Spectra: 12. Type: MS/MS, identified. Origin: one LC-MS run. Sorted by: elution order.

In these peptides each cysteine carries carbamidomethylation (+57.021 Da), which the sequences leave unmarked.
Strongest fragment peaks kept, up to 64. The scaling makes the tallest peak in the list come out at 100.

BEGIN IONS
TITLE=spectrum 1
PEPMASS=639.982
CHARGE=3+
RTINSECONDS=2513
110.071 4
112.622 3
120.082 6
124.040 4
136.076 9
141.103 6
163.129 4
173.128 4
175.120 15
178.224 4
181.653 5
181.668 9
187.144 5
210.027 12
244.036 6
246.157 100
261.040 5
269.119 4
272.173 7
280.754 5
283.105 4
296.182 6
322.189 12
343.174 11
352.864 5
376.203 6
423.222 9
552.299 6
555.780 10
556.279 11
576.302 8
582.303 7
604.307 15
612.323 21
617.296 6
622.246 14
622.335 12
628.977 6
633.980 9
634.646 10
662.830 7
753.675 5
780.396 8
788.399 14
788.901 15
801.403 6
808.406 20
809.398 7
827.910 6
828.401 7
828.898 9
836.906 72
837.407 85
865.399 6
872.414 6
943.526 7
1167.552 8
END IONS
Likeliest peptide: GERPAAPEFPDRHPDAR 90%
Theoretical neutral mass: 1916.9242 Da | Explained intensity: 57%
Annotated peaks:
  110.071 imm(H)
  120.082 imm(F)
  175.120 y1
  246.157 y2
  343.174 b3
  376.203 y6++
  555.780 y9++
  556.279 y9++ iso1
  582.303 b6
  633.980 prec-H2O+++
  788.399 y14++
  788.901 y14++ iso1
  808.406 b8
  836.906 b15++
  837.407 b15++ iso1
  872.414 b16++
  1167.552 b11

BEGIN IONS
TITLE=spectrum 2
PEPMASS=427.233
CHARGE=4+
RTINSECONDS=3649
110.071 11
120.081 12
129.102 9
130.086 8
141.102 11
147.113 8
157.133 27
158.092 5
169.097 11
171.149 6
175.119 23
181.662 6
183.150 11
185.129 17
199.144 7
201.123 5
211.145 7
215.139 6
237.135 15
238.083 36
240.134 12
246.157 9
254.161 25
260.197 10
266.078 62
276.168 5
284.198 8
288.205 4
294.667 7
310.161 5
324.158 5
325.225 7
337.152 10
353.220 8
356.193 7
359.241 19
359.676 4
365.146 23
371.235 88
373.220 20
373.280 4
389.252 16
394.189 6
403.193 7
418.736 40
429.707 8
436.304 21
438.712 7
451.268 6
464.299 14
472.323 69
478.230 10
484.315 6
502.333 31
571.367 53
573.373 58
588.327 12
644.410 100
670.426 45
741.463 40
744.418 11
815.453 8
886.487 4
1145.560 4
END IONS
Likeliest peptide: RPPIPGSDAAGVHYLR 90%
Theoretical neutral mass: 1704.9060 Da | Explained intensity: 15%
Annotated peaks:
  110.071 imm(H)
  158.092 y1-NH3
  175.119 y1
  237.135 b2-NH3
  254.161 b2
  288.205 y2
  294.667 y4++
  436.304 a4
  451.268 y3
  464.299 b4
  588.327 y4
  744.418 y6
  815.453 y7
  886.487 y8
  1145.560 y11

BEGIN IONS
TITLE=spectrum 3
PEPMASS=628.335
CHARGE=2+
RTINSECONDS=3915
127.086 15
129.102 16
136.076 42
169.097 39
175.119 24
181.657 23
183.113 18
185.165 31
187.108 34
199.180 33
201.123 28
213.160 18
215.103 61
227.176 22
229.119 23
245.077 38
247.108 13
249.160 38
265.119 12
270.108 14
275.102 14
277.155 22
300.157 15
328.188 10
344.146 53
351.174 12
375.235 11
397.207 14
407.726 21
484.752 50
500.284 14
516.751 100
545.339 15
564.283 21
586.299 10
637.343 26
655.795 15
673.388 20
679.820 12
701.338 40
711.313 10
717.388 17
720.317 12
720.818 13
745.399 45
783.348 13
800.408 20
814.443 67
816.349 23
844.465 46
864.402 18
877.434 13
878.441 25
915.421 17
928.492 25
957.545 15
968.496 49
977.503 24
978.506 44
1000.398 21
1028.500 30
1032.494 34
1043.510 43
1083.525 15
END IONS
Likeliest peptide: VLDNPGDAVSLR 99%
Theoretical neutral mass: 1254.6568 Da | Explained intensity: 18%
Annotated peaks:
  175.119 y1
  185.165 a2
  213.160 b2
  328.188 b3
  375.235 y3
  407.726 y8++
  545.339 y5
  717.388 y7
  814.443 y8
  864.402 b9-NH3
  928.492 y9
  1043.510 y10
Probable co-eluting peptide: VDEVEYDPAYHELM[+15.9949]R, 3+, precursor 627.95. Ions: b2 215.103, b3 344.146, y4 564.283, y5 701.338, y8 1032.494

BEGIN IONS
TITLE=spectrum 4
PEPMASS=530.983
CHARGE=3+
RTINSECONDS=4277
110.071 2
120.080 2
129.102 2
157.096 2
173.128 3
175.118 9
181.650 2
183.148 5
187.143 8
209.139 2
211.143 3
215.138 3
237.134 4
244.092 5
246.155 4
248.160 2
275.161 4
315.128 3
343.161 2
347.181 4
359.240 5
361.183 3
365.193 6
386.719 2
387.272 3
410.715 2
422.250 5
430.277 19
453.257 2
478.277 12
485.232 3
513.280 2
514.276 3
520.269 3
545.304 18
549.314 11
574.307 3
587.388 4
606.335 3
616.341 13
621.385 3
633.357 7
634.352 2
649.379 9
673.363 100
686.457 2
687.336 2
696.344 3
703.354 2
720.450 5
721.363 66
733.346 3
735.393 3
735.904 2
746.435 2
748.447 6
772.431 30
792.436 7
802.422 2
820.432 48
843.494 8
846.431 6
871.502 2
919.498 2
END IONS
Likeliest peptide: RPQAPVVPIISSAGAK 90%
Theoretical neutral mass: 1589.9253 Da | Explained intensity: 12%
Annotated peaks:
  129.102 y1-H2O
  237.134 b2-NH3
  365.193 b3-NH3
  422.250 y9++
  453.257 b4
  520.269 y6
  621.385 a6
  633.357 y7
  649.379 b6
  720.450 a7
  746.435 y8
  748.447 b7
  843.494 y9
Probable co-eluting peptide: HVQLAGDVVGADALAR, 3+, precursor 531.29. Ions: y1 175.118, y2 246.155, y3 359.240, y4 430.277, b4 478.277, y5 545.304, b5 549.314, b6 606.335, y6 616.341, y7 673.363, b7 721.363, y8 772.431, b8 820.432, y9 871.502, b9 919.498

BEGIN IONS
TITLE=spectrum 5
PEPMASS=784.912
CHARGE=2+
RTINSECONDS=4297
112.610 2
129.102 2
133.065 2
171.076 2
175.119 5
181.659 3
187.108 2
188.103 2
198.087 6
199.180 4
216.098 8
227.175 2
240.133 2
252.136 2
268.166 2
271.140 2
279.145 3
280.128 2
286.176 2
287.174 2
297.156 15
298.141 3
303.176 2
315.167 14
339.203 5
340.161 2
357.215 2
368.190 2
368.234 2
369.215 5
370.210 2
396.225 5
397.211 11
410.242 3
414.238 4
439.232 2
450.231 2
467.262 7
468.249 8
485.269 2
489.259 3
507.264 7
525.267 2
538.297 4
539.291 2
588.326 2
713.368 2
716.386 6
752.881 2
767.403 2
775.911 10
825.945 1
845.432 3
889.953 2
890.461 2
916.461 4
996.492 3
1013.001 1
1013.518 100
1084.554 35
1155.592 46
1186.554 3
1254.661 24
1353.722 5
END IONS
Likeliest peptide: QSVVAAPAEQVWQR 99%
Theoretical neutral mass: 1567.8107 Da | Explained intensity: 86%
Annotated peaks:
  175.119 y1
  187.108 SV internal
  188.103 a2
  198.087 b2-H2O
  216.098 b2
  240.133 AAP internal
  268.166 SVV-H2O internal
  286.176 SVV internal
  287.174 a3
  297.156 b3-H2O
  298.141 b3-NH3
  303.176 y2
  315.167 b3
  339.203 VAAP internal
  357.215 SVVA internal
  396.225 b4-H2O
  397.211 b4-NH3
  414.238 b4
  450.231 y7-NH3++
  467.262 b5-H2O
  468.249 b5-NH3
  485.269 b5
  489.259 y3
  507.264 y8++
  525.267 PAEQV internal
  538.297 b6-H2O
  539.291 b6-NH3
  588.326 y4
  716.386 y5
  775.911 prec-H2O++
  845.432 y6
  916.461 y7
  996.492 y8-NH3
  1013.518 y8
  1084.554 y9
  1155.592 y10
  1254.661 y11
  1353.722 y12

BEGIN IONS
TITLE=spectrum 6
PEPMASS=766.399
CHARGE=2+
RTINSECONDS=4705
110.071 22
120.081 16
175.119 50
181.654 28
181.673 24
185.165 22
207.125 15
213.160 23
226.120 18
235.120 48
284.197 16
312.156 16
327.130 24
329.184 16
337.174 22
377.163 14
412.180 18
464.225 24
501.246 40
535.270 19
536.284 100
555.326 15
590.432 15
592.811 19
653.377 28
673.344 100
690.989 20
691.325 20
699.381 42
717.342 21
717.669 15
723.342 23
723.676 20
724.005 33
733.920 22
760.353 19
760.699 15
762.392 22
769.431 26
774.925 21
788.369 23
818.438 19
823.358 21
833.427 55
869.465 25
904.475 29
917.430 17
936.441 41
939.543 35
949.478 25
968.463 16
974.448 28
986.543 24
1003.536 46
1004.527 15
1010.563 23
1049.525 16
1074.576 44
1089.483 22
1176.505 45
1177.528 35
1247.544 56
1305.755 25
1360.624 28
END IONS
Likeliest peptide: ESLQAGIAAM[+15.9949]VVGNR 90%
Theoretical neutral mass: 1530.7824 Da | Explained intensity: 16%
Annotated peaks:
  175.119 y1
  312.156 b3-H2O
  762.392 y7
  769.431 y8-CH4SO
  833.427 y8
  939.543 y10-CH4SO
  1003.536 y10
  1074.576 y11

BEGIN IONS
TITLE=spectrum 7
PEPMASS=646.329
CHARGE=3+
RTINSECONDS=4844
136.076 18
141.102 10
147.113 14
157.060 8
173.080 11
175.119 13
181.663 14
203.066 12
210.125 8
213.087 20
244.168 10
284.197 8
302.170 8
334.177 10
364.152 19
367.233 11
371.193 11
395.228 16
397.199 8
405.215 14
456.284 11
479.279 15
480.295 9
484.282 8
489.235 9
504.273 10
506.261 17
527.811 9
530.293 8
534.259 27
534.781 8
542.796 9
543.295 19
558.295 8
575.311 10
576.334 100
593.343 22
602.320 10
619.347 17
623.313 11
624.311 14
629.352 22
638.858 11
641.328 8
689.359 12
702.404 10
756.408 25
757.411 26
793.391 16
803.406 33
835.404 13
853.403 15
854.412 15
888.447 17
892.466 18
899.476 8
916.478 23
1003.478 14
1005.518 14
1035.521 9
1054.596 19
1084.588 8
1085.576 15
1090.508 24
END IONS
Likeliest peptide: QLGLNDPDPALNNADTIR 90%
Theoretical neutral mass: 1935.9650 Da | Explained intensity: 24%
Annotated peaks:
  175.119 y1
  284.197 LGL internal
  395.228 b4-NH3
  504.273 y4
  542.796 y10++
  558.295 y5-NH3
  575.311 y5
  623.313 b6-H2O
  641.328 b6
  689.359 y6
  803.406 y7
  835.404 b8-H2O
  853.403 b8
  854.412 b8 iso1
  899.476 y8-NH3
  916.478 y8
  1003.478 b10-H2O
  1084.588 y10

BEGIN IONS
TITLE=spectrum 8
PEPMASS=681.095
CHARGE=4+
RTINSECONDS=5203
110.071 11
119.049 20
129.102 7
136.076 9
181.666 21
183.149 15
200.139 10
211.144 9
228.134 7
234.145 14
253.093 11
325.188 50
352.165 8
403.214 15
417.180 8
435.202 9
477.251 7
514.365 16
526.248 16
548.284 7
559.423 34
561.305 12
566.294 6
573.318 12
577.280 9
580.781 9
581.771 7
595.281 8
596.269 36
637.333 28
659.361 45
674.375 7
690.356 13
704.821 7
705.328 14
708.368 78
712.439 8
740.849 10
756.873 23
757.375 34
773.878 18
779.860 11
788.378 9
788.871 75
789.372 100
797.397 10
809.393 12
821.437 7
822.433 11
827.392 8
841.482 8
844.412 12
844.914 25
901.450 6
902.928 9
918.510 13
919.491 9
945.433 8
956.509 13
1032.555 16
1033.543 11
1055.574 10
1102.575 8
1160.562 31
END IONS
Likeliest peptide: HDVTIAAPLNLPATM[+15.9949]PEHASELYSK 99%
Theoretical neutral mass: 2720.3480 Da | Explained intensity: 57%
Annotated peaks:
  110.071 imm(H)
  129.102 y1-H2O
  136.076 imm(Y)
  234.145 y2
  253.093 b2
  325.188 PLN internal
  352.165 b3
  403.214 b8++
  417.180 PATM[+15.9949] internal
  435.202 b4-H2O
  526.248 y14+++
  548.284 b5-H2O
  566.294 b5
  573.318 b11++
  580.781 y10++
  637.333 b6
  690.356 b7-H2O
  704.821 y12++
  708.368 b7
  756.873 y14-CH4SO++
  757.375 y14-CH4SO++ iso1
  779.860 y14-H2O++
  788.871 y14++
  789.372 y14++ iso1
  797.397 y7
  918.510 b9
  1032.555 b10
  1160.562 y10

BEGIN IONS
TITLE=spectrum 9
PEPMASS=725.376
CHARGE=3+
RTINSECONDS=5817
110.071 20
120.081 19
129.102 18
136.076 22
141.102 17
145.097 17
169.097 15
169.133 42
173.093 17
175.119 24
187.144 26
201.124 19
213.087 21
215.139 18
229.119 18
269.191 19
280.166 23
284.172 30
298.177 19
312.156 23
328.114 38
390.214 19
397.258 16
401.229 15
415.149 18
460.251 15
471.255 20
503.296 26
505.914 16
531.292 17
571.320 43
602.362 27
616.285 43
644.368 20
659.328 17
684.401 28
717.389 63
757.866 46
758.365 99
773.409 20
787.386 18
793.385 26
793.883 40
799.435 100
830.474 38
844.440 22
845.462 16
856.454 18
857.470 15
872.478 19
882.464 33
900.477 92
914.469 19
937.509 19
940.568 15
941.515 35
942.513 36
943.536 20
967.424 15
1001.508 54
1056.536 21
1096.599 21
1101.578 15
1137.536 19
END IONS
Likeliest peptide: TAADKHLYDTDLLDVLSQR 99%
Theoretical neutral mass: 2173.1015 Da | Explained intensity: 25%
Annotated peaks:
  110.071 imm(H)
  136.076 imm(Y)
  145.097 a2
  173.093 b2
  175.119 y1
  390.214 y3
  503.296 y4
  571.320 y10-H2O++
  602.362 y5
  616.285 b11++
  717.389 y6
  830.474 y7
  844.440 y14++
  1001.508 y17++

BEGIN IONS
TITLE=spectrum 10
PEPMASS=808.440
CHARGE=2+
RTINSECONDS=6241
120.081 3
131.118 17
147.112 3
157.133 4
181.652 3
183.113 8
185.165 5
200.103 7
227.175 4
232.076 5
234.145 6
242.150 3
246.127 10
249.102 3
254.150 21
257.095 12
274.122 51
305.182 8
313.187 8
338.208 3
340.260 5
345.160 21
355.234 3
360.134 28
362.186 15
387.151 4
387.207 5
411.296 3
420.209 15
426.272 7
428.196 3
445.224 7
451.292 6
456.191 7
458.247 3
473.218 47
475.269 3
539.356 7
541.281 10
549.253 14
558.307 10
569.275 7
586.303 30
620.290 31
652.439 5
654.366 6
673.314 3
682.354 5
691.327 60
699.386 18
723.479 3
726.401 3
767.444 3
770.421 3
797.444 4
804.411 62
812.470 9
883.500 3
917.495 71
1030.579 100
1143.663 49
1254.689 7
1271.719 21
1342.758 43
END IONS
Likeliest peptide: LCAQILLLAAEDASK 99%
Theoretical neutral mass: 1614.8651 Da | Explained intensity: 83%
Annotated peaks:
  147.112 y1
  200.103 AQ internal
  227.175 IL internal
  232.076 CA internal
  234.145 y2
  242.150 QI internal
  246.127 a2
  274.122 b2
  305.182 y3
  313.187 AQI internal
  340.260 ILL internal
  345.160 b3
  355.234 QIL internal
  360.134 CAQ internal
  387.151 AAED internal
  411.296 LLLA internal
  420.209 y4
  426.272 AQIL internal
  445.224 a4
  456.191 b4-NH3
  473.218 b4
  549.253 y5
  558.307 a5
  569.275 b5-NH3
  586.303 b5
  620.290 y6
  673.314 y7-H2O
  682.354 b6-NH3
  691.327 y7
  699.386 b6
  804.411 y8
  812.470 b7
  917.495 y9
  1030.579 y10
  1143.663 y11
  1254.689 y12-NH3
  1271.719 y12
  1342.758 y13

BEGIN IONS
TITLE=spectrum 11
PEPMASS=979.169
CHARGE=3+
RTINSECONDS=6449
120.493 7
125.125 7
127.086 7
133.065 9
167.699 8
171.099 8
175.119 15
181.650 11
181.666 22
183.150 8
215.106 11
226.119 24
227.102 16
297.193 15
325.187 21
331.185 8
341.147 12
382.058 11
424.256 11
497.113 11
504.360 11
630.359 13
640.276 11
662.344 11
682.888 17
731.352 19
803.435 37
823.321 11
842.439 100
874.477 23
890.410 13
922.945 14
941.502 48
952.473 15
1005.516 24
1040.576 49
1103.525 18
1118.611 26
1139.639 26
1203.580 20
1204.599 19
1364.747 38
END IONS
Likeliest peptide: VFGPCAVGSLDPELEPGAVVVPDQLVDR 90%
Theoretical neutral mass: 2934.4797 Da | Explained intensity: 53%
Annotated peaks:
  175.119 y1
  226.119 PGA internal
  227.102 PE internal
  325.187 PGAV internal
  341.147 PDQ internal
  424.256 PGAVV internal
  630.359 y5
  682.888 y13++
  731.352 b7
  842.439 y7
  941.502 y8
  1040.576 y9
  1103.525 b11
  1139.639 y10
  1364.747 y13

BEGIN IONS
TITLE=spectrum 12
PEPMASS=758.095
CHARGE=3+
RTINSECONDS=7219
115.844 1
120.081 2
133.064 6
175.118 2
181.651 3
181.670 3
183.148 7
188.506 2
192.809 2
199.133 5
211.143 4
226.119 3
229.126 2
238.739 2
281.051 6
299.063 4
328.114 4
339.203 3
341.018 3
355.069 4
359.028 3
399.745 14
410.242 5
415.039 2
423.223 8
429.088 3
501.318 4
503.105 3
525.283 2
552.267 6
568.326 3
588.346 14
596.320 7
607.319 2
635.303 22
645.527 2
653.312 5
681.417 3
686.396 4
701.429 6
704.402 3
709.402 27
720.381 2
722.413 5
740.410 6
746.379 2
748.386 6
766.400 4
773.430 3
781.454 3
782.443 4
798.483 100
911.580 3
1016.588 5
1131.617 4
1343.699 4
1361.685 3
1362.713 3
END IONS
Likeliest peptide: APQLWLPPLDETIPLSAALAR 99%
Theoretical neutral mass: 2271.2627 Da | Explained intensity: 67%
Annotated peaks:
  175.118 y1
  183.148 LP-CO internal
  211.143 LP internal
  226.119 PQ internal
  229.126 y2-NH3
  339.203 PQL internal
  399.745 y8++
  410.242 b4
  423.223 PPLD internal
  501.318 y5
  525.283 PQLW internal
  552.267 PPLDE internal
  568.326 a5
  588.346 y6
  596.320 b5
  653.312 PPLDET internal
  701.429 y7
  709.402 b6
  773.430 y15-H2O++
  781.454 y8-NH3
  782.443 y15++
  798.483 y8
  911.580 y9
  1016.588 b9
  1131.617 b10
  1343.699 b12-H2O

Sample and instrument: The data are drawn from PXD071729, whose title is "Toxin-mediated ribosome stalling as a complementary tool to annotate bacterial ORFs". Biological source: Mycobacterium tuberculosis H37Rv. enzyme=trypsin. Instrument | Orbitrap Eclipse.